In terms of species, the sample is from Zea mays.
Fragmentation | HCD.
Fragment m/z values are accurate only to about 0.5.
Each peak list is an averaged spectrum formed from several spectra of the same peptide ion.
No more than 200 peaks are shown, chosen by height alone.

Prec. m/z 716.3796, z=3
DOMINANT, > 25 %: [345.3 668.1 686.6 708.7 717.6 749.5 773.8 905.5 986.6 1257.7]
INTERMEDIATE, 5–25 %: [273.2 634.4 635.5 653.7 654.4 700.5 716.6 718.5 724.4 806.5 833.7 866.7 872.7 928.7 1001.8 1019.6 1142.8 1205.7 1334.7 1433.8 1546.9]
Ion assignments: 345.3 y3, 686.6 y6, 872.7 y7, 986.6 y8, 1142.8 y10, 1257.7 y11, 833.7 y15^2+, 1546.9 y14-18, 749.5 a8, 1433.8 a14
Ranked matches:
#1 GAQPQTGHLDGVNWEVIVVK [90%]
Elemental formula: C96H151N27O29